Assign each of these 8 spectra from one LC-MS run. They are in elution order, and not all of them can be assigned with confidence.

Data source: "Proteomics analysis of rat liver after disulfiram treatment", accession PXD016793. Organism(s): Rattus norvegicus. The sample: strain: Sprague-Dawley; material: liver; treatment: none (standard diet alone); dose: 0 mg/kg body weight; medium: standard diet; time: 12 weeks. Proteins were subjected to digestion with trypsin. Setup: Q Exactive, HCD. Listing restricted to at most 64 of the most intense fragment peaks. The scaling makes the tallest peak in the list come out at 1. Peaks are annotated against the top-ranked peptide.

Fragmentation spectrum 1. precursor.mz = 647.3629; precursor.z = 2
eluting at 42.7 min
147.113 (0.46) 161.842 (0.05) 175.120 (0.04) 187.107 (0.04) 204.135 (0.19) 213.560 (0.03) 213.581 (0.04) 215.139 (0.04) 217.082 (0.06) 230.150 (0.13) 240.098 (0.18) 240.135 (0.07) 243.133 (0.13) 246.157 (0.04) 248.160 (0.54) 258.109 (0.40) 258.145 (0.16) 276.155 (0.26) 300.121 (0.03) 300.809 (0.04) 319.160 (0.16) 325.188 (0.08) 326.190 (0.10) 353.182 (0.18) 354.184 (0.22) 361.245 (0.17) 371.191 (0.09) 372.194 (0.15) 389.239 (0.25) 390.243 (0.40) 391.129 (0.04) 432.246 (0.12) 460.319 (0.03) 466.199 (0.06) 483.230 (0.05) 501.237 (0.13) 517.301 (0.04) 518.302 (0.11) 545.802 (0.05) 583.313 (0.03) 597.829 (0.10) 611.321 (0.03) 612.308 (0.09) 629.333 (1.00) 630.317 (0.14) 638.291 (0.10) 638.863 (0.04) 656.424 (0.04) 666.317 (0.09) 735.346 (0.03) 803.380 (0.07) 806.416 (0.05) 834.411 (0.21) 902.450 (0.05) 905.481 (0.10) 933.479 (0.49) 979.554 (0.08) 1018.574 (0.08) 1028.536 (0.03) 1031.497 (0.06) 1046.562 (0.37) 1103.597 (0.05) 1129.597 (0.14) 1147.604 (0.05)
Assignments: 248.160 -> y2, 933.479 -> b8, 147.113 -> y1, 1046.562 -> b9, 834.411 -> b7, 361.245 -> y3, 1129.597 -> b10-H2O, 230.150 -> y2-H2O, 597.829 -> y10 2+, 905.481 -> a8, 638.291 -> b5, 1018.574 -> a9, 979.554 -> y8, 545.802 -> y9-NH3 2+, 1147.604 -> b10, 806.416 -> a7, 187.107 -> b2, 735.346 -> b6
Peptide call: VSQEH[Carbamidomethyl]PVVLTK
Estimated confidence: 0.55
Other contenders: VSQE[Carbamidomethyl]HPVVLTK - 0.20
Localization is not certain.

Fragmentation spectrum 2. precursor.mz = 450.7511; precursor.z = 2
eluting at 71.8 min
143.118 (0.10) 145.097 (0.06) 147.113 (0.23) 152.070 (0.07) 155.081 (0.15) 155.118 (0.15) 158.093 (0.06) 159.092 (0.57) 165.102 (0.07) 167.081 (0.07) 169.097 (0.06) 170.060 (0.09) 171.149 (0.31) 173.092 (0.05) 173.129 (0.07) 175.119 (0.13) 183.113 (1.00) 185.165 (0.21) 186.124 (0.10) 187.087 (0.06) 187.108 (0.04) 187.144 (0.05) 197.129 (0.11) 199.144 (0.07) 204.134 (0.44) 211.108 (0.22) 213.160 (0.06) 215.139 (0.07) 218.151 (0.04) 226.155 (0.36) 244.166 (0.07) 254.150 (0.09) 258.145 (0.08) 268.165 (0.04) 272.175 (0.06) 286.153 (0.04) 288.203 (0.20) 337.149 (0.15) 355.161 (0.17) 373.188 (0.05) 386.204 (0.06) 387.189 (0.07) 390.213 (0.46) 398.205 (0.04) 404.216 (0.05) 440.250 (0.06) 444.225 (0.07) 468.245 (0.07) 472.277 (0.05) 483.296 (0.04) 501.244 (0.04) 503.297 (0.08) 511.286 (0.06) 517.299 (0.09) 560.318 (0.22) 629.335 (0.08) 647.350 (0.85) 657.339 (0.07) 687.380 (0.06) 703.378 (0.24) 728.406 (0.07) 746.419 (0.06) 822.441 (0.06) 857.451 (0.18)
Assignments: 183.113 -> T[Dehydrated]V internal, 647.350 -> y6, 159.092 -> immonium W, 390.213 -> y3, 204.134 -> y2, 226.155 -> a3, 147.113 -> y1, 560.318 -> y5, 155.081 -> b2, 155.118 -> T[Dehydrated]V-CO internal, 186.124 -> y2-H2O, 254.150 -> b3, 629.335 -> y6-H2O, 258.145 -> SGL internal, 503.297 -> y4, 444.225 -> SGLW internal, 165.102 -> T[Dehydrated]V-H2O internal, 728.406 -> y7-H2O, 746.419 -> y7, 511.286 -> b6, 373.188 -> y3-NH3, 187.108 -> y2-NH3, 398.205 -> b5
Peptide call: AT[Dehydrated]VSGLWGK
Estimated confidence: 0.85
Theoretical neutral mass: 899.4865 Da
Matched intensity: 58%
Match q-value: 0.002
Organism: Rattus norvegicus
Order not shown by the fragments: A1-T2

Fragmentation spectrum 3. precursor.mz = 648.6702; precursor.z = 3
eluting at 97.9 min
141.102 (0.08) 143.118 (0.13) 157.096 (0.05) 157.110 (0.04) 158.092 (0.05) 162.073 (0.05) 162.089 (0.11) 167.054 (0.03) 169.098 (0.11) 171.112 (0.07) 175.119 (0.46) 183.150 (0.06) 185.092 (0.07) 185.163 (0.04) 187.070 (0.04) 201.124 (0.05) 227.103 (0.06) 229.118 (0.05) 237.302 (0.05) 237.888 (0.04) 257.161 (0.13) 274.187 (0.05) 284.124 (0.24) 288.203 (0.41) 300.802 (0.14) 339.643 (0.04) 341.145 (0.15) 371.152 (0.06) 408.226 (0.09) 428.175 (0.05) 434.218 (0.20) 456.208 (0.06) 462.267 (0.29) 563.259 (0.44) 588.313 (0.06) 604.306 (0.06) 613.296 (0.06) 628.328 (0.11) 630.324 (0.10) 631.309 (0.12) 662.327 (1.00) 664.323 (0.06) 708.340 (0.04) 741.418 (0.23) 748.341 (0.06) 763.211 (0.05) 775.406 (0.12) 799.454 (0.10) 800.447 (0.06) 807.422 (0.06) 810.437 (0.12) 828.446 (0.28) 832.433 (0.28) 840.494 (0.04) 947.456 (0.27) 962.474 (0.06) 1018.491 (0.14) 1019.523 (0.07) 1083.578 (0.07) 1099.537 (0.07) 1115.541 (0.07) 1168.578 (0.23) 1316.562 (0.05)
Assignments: 662.327 -> y5, 175.119 -> y1, 563.259 -> y4, 832.433 -> y7, 828.446 -> b7, 947.456 -> y8, 284.124 -> PAD internal, 741.418 -> b6, 1168.578 -> b11, 434.218 -> y3, 341.145 -> PADG internal, 1018.491 -> y9, 257.161 -> b2, 143.118 -> GI-CO internal, 775.406 -> y6, 810.437 -> b7-H2O, 169.098 -> PA internal, 628.328 -> b5, 141.102 -> PA-CO internal, 1115.541 -> y10, 171.112 -> GI internal, 185.092 -> b3-NH3 2+, 371.152 -> SPAD internal, 800.447 -> a7, 274.187 -> y2, 158.092 -> y1-NH3, 201.124 -> LS internal, 229.118 -> VE internal, 187.070 -> AD internal
Peptide call: KQEELLSPADGIVEC[Carbamidomethyl]VR at M+1
Estimated confidence: 0.99
Theoretical neutral mass: 1941.9830 Da
Matched intensity: 66%
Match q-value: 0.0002
Organism: Rattus norvegicus
Order not shown by the fragments: K1-Q2, E3-L5

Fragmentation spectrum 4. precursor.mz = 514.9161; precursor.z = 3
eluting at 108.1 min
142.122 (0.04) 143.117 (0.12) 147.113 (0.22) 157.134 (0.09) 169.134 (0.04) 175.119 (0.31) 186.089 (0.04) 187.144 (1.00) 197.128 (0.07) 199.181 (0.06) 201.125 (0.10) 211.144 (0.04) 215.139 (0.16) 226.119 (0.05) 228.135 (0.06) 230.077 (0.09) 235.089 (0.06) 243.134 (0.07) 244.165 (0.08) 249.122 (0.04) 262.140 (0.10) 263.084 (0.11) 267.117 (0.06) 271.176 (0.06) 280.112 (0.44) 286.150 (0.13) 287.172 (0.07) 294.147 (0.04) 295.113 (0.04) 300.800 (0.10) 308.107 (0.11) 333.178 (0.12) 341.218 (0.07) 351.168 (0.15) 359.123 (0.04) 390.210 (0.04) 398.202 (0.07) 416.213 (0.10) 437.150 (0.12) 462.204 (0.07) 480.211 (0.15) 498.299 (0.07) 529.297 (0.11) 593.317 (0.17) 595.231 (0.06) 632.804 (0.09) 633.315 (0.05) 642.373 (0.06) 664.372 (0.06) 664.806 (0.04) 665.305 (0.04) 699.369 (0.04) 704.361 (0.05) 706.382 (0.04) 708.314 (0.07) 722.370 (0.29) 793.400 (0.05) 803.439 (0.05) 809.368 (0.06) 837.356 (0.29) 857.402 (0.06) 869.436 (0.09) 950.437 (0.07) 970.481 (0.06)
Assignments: 187.144 -> a2, 837.356 -> b7, 147.113 -> y1, 215.139 -> b2, 351.168 -> y3, 480.211 -> y4, 529.297 -> y5-CH4SO, 416.213 -> y4-CH4SO, 632.804 -> y11-CH4SO 2+, 287.172 -> y3-CH4SO, 950.437 -> b8, 462.204 -> y4-H2O, 197.128 -> b2-H2O, 970.481 -> y8, 809.368 -> a7, 857.402 -> y7, 793.400 -> y7-CH4SO, 665.305 -> y11 2+ iso1, 664.806 -> y11 2+, 706.382 -> y6, 294.147 -> y2
Peptide call: TLNDELEIIEGM[Oxidation]K plus a sodium ion in place of a proton (+21.982 Da), site not determined
Estimated confidence: 0.90
Organism: Rattus norvegicus

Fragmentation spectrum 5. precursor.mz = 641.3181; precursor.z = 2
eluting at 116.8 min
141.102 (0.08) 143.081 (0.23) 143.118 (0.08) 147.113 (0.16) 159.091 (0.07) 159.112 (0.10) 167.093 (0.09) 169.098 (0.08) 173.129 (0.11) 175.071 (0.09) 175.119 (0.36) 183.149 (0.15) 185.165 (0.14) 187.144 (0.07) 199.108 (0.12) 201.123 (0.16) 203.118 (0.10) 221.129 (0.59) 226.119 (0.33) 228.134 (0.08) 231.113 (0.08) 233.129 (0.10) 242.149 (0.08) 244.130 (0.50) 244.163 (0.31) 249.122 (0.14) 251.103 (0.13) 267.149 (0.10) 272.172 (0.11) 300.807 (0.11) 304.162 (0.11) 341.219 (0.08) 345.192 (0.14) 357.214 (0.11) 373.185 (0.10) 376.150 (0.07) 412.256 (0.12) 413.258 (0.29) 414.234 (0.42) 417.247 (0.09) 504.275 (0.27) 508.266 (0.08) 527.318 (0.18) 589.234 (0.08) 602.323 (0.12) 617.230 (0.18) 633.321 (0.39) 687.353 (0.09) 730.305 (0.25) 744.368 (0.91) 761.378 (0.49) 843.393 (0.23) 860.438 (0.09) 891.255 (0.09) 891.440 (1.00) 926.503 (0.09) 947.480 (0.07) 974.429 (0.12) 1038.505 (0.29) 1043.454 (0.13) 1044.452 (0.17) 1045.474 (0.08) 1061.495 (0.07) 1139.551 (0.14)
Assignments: 891.440 -> y8, 744.368 -> y7, 244.130 -> b3, 414.234 -> y4, 226.119 -> b3-H2O, 1038.505 -> b10, 143.081 -> b2, 527.318 -> y5, 147.113 -> y1, 1139.551 -> y10, 357.214 -> y3, 373.185 -> b4-H2O, 687.353 -> y6
Peptide call: AATFFGC[Carbamidomethyl]IGID[Dehydrated]K
Estimated confidence: 0.60

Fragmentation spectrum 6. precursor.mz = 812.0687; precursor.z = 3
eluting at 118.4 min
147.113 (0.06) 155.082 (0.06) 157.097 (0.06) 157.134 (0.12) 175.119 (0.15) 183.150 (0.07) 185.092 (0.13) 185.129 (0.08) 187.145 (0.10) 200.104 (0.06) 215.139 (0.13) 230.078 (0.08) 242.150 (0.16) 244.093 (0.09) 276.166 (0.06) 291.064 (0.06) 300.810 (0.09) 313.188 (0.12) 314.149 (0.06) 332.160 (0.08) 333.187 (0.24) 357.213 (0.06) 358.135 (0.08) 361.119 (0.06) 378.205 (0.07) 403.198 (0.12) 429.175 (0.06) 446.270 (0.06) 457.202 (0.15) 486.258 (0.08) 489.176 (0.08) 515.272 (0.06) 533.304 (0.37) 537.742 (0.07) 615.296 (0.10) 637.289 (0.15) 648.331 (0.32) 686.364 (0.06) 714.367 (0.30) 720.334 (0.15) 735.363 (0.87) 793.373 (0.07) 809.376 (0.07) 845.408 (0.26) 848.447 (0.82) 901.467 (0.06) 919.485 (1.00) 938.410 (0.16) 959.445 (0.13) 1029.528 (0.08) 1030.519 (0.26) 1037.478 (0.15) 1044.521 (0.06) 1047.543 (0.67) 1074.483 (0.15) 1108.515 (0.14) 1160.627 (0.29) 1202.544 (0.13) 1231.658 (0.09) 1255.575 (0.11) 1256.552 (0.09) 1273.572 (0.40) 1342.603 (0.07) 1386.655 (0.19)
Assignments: 919.485 -> y9, 735.363 -> y7, 848.447 -> y8, 1047.543 -> y10, 1273.572 -> b11, 533.304 -> y5, 648.331 -> y6, 714.367 -> b6, 1160.627 -> y11, 845.408 -> b7, 1030.519 -> y10-NH3, 333.187 -> y3, 1386.655 -> b12, 242.150 -> LQ internal, 175.119 -> y1, 1074.483 -> b9, 637.289 -> b11 2+, 1202.544 -> b10, 959.445 -> b8, 157.134 -> AL-CO internal, 313.188 -> QAL internal, 615.296 -> b5, 1231.658 -> y12, 1256.552 -> b11-NH3, 244.093 -> DQ internal, 185.129 -> AL internal, 230.078 -> ND internal, 486.258 -> b4, 1029.528 -> y10-H2O, 489.176 -> MNDQ internal, 358.135 -> NDQ internal, 793.373 -> b14 2+, 537.742 -> b9 2+, 200.104 -> QA internal, 361.119 -> MND internal, 276.166 -> y2, 357.213 -> b3, 429.175 -> NDQA internal, 515.272 -> y10-H2O 2+, 901.467 -> y9-H2O, 446.270 -> y4
Peptide call: KVEEEVMNDQALQALSDSLGTR at M+1
Estimated confidence: 0.99
Theoretical neutral mass: 2432.1853 Da
Matched intensity: 80%
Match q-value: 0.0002
Organism: Rattus norvegicus
Order not shown by the fragments: K1-E3

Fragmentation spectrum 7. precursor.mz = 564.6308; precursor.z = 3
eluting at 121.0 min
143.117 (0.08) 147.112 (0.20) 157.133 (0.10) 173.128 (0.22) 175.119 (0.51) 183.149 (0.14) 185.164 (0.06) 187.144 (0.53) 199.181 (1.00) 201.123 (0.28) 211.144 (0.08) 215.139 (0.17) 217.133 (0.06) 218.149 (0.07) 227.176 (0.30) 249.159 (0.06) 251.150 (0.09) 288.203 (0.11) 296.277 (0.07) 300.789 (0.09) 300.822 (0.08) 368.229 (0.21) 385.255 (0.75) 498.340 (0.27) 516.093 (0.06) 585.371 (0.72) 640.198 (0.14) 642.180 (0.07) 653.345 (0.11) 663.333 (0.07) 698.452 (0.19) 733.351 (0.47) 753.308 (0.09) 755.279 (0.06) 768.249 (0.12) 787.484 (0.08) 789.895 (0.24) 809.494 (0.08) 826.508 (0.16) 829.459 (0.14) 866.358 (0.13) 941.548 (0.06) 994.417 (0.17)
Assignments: 199.181 -> a2, 385.255 -> y3, 585.371 -> y5, 175.119 -> y1, 733.351 -> y13 2+, 227.176 -> b2, 201.123 -> LS internal, 498.340 -> y4, 789.895 -> y14 2+, 173.128 -> LS-CO internal, 368.229 -> y3-NH3, 698.452 -> y6, 994.417 -> b9, 826.508 -> y7, 183.149 -> LP-CO internal, 866.358 -> b8, 288.203 -> y2, 653.345 -> y12 2+, 211.144 -> LP internal, 809.494 -> y7-NH3, 941.548 -> y8
Peptide call: ILC[Carbamidomethyl]GEGVDQLSLPLR with a sodium ion in place of a proton (+21.982 Da) (unlocalised)
Estimated confidence: 0.90
Organism: Rattus norvegicus

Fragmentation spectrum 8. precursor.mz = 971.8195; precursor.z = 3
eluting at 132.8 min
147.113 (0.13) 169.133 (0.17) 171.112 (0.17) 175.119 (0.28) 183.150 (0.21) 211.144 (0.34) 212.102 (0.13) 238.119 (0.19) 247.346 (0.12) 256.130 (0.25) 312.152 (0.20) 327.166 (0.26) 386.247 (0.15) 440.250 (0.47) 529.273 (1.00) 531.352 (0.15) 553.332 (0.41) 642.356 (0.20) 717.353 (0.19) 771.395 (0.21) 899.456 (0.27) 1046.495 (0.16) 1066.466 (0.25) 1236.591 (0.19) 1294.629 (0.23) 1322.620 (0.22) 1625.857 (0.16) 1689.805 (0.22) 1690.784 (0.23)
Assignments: 529.273 -> y4, 440.250 -> b5, 553.332 -> b6, 211.144 -> b2, 175.119 -> y1, 899.456 -> y7, 327.166 -> PASA internal, 256.130 -> y4-H2O 2+, 1689.805 -> y13, 771.395 -> y6, 183.150 -> a2, 642.356 -> y5, 171.112 -> LG internal, 1046.495 -> y8
Peptide call: LPASALLGEENKGFYYLM[Oxidation]QELPQER at M+1
Estimated confidence: 0.60
Other contenders: LPASALLGEEN[Deamidated]KGFYYLM[Oxidation]QELPQER - 0.30
A deamidated peptide is hard to tell from a heavier isotope of the unmodified one.
Organism: Rattus norvegicus